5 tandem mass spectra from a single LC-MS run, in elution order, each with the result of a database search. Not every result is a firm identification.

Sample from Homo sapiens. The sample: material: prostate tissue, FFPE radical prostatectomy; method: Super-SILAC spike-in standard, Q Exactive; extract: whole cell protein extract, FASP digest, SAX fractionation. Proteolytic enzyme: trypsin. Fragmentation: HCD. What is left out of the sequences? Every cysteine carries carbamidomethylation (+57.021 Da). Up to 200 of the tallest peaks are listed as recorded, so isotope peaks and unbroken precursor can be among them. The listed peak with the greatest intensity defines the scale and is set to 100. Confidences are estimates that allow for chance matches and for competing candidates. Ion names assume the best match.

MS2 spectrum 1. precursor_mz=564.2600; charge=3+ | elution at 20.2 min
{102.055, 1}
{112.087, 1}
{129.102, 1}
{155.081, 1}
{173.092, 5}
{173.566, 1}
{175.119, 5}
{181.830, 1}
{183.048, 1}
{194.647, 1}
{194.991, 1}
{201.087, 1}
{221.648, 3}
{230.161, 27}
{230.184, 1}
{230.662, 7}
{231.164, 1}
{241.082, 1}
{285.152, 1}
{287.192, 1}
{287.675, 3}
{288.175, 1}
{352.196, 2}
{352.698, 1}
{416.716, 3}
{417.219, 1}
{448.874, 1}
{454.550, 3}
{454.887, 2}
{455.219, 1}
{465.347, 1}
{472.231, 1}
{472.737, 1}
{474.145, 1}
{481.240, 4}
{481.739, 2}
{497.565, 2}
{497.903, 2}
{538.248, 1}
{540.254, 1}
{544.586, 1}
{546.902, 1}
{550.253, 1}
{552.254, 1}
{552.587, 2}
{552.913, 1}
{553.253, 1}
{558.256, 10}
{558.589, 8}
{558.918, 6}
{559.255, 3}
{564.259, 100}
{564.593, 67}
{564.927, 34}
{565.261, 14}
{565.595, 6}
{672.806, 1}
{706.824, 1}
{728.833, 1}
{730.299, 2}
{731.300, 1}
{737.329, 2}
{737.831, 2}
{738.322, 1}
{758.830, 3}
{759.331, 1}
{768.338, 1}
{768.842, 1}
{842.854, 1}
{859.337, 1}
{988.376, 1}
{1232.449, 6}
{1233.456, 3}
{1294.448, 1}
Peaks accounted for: 175.119 y1 | 230.161 y3^2+ | 287.675 y4^2+ | 352.196 y5^2+ | 416.716 y6^2+ | 481.240 y7^2+ | 454.550 y10^3+ | 497.565 y11^3+ | 201.087 b2 | 730.299 b6 | 859.337 b7 | 1232.449 b10 | 758.830 b12^2+ | 221.648 y3-17^2+ | 472.231 y7-18^2+ | 672.806 y10-17^2+ | 737.329 y11-17^2+ | 173.092 a2 | 558.256 precursor-18^3+ | 564.259 precursor^3+ | 102.055 Imm-E | 112.087 Imm-R-17 | 230.662 y3^2+ M+1 | 231.164 y3^2+ M+2 | 288.175 y4^2+ M+1 | 352.698 y5^2+ M+1 | 417.219 y6^2+ M+1 | 454.887 y10^3+ M+1 | 455.219 y10^3+ M+2 | 481.739 y7^2+ M+1 | 497.903 y11^3+ M+1 | 558.589 precursor-18^3+ M+1 | 558.918 precursor-18^3+ M+2 | 559.255 precursor-18^3+ M+3 | 564.593 precursor^3+ M+1 | 564.927 precursor^3+ M+2 | 565.261 precursor^3+ M+3 | 731.300 b6 M+1 | 737.831 y11-17^2+ M+1 | 759.331 b12^2+ M+1 | 1233.456 b10 M+1
Proposed sequence: AEEERDEEEDKRR
Chance of being right: 99%
Also possible: none in contention
Monoisotopic mass: 1689.7554 Da
Precursor error: +1.6 ppm
Neutral mass: 1689.758 Da
Stretches of unproven order: A1-E2, E4-D6, K11-R12

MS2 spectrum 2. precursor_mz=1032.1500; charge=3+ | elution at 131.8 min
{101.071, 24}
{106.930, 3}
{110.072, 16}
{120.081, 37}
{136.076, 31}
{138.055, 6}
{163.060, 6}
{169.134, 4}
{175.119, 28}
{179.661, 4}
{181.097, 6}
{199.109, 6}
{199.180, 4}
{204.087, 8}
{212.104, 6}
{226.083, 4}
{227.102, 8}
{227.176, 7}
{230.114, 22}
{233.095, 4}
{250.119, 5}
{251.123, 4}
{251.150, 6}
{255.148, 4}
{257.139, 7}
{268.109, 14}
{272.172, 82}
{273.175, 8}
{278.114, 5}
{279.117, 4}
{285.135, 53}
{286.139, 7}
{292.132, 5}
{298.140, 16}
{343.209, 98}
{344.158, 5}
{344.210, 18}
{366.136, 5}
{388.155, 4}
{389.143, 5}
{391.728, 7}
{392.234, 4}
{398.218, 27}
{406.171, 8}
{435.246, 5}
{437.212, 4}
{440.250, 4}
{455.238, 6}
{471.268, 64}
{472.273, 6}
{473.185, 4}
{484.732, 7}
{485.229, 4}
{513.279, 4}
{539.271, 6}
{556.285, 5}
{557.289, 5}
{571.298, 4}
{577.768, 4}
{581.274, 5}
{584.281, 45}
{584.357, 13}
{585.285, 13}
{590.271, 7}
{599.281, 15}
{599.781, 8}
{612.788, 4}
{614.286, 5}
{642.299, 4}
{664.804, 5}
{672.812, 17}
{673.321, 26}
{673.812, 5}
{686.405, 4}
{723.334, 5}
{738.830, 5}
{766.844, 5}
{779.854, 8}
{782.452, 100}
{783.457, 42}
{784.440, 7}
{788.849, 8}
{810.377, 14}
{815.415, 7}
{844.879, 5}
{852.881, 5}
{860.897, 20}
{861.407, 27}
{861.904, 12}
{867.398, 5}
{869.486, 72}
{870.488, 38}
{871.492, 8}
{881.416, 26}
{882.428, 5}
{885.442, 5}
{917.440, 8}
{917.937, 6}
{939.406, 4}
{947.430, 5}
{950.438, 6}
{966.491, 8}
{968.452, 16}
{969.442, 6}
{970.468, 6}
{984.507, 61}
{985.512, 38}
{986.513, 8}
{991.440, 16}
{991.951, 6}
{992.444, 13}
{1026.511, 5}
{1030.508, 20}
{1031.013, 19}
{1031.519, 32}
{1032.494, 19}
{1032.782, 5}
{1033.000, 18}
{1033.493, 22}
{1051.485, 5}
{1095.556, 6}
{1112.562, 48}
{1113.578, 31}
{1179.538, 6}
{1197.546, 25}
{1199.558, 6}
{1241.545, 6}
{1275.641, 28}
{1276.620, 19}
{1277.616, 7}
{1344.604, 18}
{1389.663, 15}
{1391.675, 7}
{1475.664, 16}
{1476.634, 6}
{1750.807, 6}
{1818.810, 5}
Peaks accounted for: 175.119 y1 | 272.172 y2 | 343.209 y3 | 471.268 y4 | 584.357 y5 | 782.452 y7 | 391.728 y7^2+ | 869.486 y8 | 435.246 y8^2+ | 984.507 y9 | 1112.562 y10 | 1275.641 y11 | 1389.663 y12 | 285.135 b2 | 398.218 b3 | 455.238 b4 | 584.281 b5 | 810.377 b7 | 881.416 b8 | 968.452 b9 | 484.732 b9^2+ | 1197.546 b11 | 599.281 b11^2+ | 1344.604 b12 | 672.812 b12^2+ | 1475.664 b13 | 788.849 b14^2+ | 852.881 b15^2+ | 1818.810 b16 | 991.440 b17^2+ | 255.148 y2-17 | 966.491 y9-18 | 1095.556 y10-17 | 950.438 b9-18 | 1051.485 b10-18 | 1179.538 b11-18 | 590.271 b11-18^2+ | 779.854 b14-18^2+ | 257.139 a2 | 556.285 a5 | 181.097 int PT-18 | 199.109 int PT | 212.104 int TQ-18 | 227.102 int EP | 230.114 int TQ | 233.095 int MT | 250.119 int NY-28 | 251.123 int FM-28 | 251.150 int HL | 278.114 int NY | 279.117 int FM | 286.139 int SPT | 292.132 int YQ | 298.140 int PEA | 344.158 int TQN | 406.171 int QNY | 437.212 int HLGE | 440.250 int PTLQ | 101.071 Imm-Q | 110.072 Imm-H | 120.081 Imm-F | 136.076 Imm-Y | 273.175 y2 M+1 | 344.210 y3 M+1 | 472.273 y4 M+1 | 485.229 b9^2+ M+1 | 557.289 a5 M+1 | 585.285 b5 M+1 | 599.781 b11^2+ M+1 | 783.457 y7 M+1 | 870.488 y8 M+1 | 871.492 y8 M+2 | 985.512 y9 M+1 | 986.513 y9 M+2
Proposed sequence: FHLGEPEASTQFMTQNYQDSPTLQAPR with an M+1 precursor
Chance of being right: 90%
Also possible: none in contention
Monoisotopic mass: 3092.4298 Da
Neutral mass: 3093.428 Da (M+1 peak)
Stretches of unproven order: F1-H2, P6-E7, T10-Q11, P21-T22

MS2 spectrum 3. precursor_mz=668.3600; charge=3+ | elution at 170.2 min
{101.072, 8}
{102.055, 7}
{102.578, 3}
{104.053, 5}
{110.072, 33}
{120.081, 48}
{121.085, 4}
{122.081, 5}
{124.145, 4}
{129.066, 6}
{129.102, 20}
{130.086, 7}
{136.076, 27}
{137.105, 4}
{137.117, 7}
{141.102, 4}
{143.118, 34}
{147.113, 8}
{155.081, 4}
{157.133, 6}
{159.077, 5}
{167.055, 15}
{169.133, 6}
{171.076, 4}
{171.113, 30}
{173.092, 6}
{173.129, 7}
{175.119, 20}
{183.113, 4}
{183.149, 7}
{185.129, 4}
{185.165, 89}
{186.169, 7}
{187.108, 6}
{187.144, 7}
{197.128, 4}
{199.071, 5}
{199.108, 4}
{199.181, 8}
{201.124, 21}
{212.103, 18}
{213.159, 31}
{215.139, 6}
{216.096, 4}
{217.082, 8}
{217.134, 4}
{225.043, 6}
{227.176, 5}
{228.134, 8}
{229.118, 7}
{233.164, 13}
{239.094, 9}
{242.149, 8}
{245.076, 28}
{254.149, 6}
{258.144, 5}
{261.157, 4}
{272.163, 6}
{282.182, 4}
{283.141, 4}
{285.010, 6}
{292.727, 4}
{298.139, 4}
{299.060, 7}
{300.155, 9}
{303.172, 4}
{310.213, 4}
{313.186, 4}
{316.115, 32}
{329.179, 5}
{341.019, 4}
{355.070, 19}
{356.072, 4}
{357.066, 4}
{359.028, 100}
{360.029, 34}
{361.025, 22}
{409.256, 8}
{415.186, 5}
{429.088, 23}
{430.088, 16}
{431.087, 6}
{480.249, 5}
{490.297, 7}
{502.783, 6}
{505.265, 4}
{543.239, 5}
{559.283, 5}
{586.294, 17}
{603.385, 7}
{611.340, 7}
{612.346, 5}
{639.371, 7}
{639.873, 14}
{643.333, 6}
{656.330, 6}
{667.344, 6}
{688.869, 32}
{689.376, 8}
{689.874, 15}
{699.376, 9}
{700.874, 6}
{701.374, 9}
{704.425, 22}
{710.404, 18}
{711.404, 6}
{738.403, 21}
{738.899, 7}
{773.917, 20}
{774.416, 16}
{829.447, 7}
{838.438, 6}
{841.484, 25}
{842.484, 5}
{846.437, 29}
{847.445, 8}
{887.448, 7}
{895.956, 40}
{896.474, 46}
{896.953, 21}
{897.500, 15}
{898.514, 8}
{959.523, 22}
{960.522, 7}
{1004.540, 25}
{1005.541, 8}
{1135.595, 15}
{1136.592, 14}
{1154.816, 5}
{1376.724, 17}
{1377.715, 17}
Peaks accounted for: 175.119 y1 | 490.297 y4 | 603.385 y5 | 704.425 y6 | 841.484 y7 | 1004.540 y8 | 502.783 y8^2+ | 1135.595 y9 | 1376.724 y12 | 688.869 y12^2+ | 738.403 y13^2+ | 773.917 y14^2+ | 838.438 y15^2+ | 895.956 y16^2+ | 213.159 b2 | 559.283 y9-18^2+ | 829.447 y15-18^2+ | 887.448 y16-17^2+ | 185.165 a2 | 228.134 int AVG | 242.149 int GAL | 300.155 int EAV | 316.115 int N(deam)EA | 102.055 Imm-E | 104.053 Imm-M | 110.072 Imm-H | 136.076 Imm-Y | 186.169 a2 M+1 | 689.376 y12^2+ M+1 | 738.899 y13^2+ M+1 | 774.416 y14^2+ M+1 | 842.484 y7 M+1 | 1005.541 y8 M+1 | 1136.592 y9 M+1
Proposed sequence: VLN(deam)EAVGALMYHTITLTR
Chance of being right: 99%
Also possible: none in contention
Monoisotopic mass: 2002.0557 Da
Precursor error: +1.2 ppm
Neutral mass: 2002.058 Da
Stretches of unproven order: V1-L2, G7-L9, T15-T17

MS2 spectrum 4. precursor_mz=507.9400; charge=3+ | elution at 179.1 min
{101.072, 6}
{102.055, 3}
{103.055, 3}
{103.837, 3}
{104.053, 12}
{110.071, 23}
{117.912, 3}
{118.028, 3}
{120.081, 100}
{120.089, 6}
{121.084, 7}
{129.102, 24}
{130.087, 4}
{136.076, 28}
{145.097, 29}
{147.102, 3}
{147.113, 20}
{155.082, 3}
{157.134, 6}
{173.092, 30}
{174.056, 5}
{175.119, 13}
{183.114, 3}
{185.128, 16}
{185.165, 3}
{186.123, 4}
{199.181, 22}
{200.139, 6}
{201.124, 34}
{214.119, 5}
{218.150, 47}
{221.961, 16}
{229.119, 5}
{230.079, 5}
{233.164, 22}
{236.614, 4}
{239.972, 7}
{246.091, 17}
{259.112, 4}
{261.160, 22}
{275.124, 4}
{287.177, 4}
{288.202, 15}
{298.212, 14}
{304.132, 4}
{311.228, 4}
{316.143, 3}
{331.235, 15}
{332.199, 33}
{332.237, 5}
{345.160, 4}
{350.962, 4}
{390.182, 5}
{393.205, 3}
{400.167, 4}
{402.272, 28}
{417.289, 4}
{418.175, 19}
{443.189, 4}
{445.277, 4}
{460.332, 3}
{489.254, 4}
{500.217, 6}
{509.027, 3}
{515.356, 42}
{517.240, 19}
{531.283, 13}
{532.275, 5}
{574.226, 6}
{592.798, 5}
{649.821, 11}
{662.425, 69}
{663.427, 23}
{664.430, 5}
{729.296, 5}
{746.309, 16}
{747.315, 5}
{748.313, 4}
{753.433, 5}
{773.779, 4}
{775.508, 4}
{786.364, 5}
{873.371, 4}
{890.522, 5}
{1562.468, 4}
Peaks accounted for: 147.113 y1 | 218.150 y2 | 331.235 y3 | 402.272 y4 | 515.356 y5 | 662.425 y6 | 775.508 y7 | 173.092 b2 | 304.132 b3 | 418.175 b4 | 517.240 b5 | 746.309 b7 | 129.102 y1-18 | 130.087 y1-17 | 200.139 y2-18 | 201.124 y2-17 | 155.082 b2-18 | 400.167 b4-18 | 500.217 b5-17 | 145.097 a2 | 390.182 a4 | 157.134 int LA-28 | 185.128 int LA | 186.123 int NV-28 | 214.119 int NV | 229.119 int DL | 230.079 int ND | 233.164 int LF-28 | 246.091 int MN | 261.160 int LF | 298.212 int LAI | 332.199 int FLA | 345.160 int MNV | 443.189 int NVND | 104.053 Imm-M | 120.081 Imm-F | 121.084 Imm-F M+1 | 332.237 y3 M+1 | 663.427 y6 M+1 | 664.430 y6 M+2 | 747.315 b7 M+1 | 748.313 b7 M+2
Proposed sequence: TAMNVNDLFLAIAK with an M+1 precursor
Chance of being right: 75%
Also possible: TAMNVN(deam)DLFLAIAK (15%)
Neutral mass: 1520.798 Da (M+1 peak)

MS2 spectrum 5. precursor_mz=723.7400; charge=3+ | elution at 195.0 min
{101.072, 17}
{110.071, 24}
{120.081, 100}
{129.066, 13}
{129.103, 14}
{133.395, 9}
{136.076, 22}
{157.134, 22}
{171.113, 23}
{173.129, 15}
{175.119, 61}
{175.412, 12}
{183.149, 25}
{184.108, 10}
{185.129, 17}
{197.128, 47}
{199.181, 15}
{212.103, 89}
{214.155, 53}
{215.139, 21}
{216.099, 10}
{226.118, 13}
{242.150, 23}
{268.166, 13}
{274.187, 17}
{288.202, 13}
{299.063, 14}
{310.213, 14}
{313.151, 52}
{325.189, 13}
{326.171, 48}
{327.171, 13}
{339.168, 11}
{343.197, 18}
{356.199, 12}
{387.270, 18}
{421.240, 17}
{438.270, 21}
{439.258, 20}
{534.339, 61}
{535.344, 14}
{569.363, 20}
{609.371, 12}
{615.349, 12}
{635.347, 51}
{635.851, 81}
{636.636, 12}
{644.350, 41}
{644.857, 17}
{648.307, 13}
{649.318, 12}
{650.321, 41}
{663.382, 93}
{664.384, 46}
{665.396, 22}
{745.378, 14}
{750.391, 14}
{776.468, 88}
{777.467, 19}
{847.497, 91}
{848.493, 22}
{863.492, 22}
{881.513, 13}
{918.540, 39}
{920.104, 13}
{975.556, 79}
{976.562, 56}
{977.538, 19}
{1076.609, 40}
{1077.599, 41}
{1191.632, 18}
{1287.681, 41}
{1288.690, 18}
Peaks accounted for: 175.119 y1 | 288.202 y2 | 387.270 y3 | 534.339 y4 | 663.382 y5 | 776.468 y6 | 847.497 y7 | 918.540 y8 | 975.556 y9 | 1076.609 y10 | 1287.681 y12 | 644.350 y12^2+ | 242.150 b2 | 343.197 b3 | 569.363 b5 | 881.513 b9 | 635.347 y12-18^2+ | 635.851 y12-17^2+ | 325.189 b3-18 | 326.171 b3-17 | 438.270 b4-18 | 439.258 b4-17 | 609.371 b6-17 | 665.396 b7-18 | 863.492 b9-18 | 101.072 a1 | 214.155 a2 | 129.066 int GA | 157.134 int AL-28 | 171.113 int LG | 184.108 int PN-28 | 185.129 int AL | 197.128 int LT-18 | 212.103 int PN | 215.139 int LT | 216.099 int NT | 313.151 int TPN | 120.081 Imm-F | 535.344 y4 M+1 | 644.857 y12^2+ M+1 | 664.384 y5 M+1 | 777.467 y6 M+1 | 848.493 y7 M+1 | 976.562 y9 M+1 | 1288.690 y12 M+1
Proposed sequence: QLTLLGGPTPNTGAALEFVLR with an M+1 precursor
Chance of being right: 85%
Also possible: none in contention
Monoisotopic mass: 2167.2001 Da
Neutral mass: 2168.198 Da (M+1 peak)
Stretches of unproven order: Q1-L2, G6-T9, P10-N11